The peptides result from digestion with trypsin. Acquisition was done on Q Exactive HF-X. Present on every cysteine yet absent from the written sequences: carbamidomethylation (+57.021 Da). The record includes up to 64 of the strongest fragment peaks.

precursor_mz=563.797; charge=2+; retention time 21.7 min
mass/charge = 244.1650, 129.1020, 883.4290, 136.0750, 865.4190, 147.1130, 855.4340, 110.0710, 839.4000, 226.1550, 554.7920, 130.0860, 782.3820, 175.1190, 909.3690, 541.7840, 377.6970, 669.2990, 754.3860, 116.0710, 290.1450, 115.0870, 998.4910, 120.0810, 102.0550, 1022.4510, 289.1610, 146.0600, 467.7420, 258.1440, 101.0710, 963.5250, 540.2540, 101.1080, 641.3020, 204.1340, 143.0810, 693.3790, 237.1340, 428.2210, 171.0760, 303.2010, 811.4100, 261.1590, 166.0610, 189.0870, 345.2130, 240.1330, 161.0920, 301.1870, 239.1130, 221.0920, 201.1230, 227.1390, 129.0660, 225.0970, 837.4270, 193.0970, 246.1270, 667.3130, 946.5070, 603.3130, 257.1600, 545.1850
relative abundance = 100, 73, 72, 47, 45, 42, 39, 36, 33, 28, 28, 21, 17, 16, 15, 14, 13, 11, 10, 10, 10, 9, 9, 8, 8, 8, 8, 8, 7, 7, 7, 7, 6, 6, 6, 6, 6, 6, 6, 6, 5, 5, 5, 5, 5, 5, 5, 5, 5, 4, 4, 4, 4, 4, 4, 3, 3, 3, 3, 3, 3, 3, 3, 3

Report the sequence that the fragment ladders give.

Neutral mass 1125.579 Da (precursor m/z 563.797, 2+).

y ladder, starting at 19.018 for water plus a proton, read from the C-terminus:
y1 147.1130: +128.0952 = K
y2 244.1650: +97.0520 = P
y3 345.2130: +101.0480 = T
y? 963.5250: +618.3120 = residues not identified by this step
The whole peptide (MH+) lies 163.06 above the last y ion, matching Y

b ions in order from the N-terminus, measured from a proton (1.007):
b2 221.0920: +220.0847 = maybe G + Y; order not shown
b4 540.2540: +319.1620 = maybe R + Y; order not shown
b5 669.2990: +129.0450 = E
b6 782.3820: +113.0830 = L/I
b7 883.4290: +101.0470 = T
Whole peptide (MH+, less water) minus the last b ion: 225.15 = maybe K + P; order not shown

Given the precursor mass, the b ion at 221.0920 and the y ion at 963.5250 break bonds that are 57.02 apart: G

From these steps alone: YG[319.1620]ELTPK. Mass does not tell L from I, so L stands for either.

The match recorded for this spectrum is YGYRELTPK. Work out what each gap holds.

319.1620 = YR (calculated 319.164)
Total: 1125.582 Da calculated, 1125.579 Da from the precursor.

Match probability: 99%
Labelled peaks:
* 147.1130 = y1
* 244.1650 = y2
* 345.2130 = y3
* 963.5250 = y8
* 221.0920 = b2
* 540.2540 = b4
* 669.2990 = b5
* 782.3820 = b6
* 883.4290 = b7
* 129.1020 = y1-18
* 130.0860 = y1-17
* 226.1550 = y2-18
* 227.1390 = y2-17
* 946.5070 = y8-17
* 865.4190 = b7-18
* 193.0970 = a2
* 641.3020 = a5
* 754.3860 = a6
* 855.4340 = a7
* 554.7920 = parent-18(2+)
* 101.1080 = imm(K)
* 102.0550 = imm(E)
* 136.0750 = imm(Y)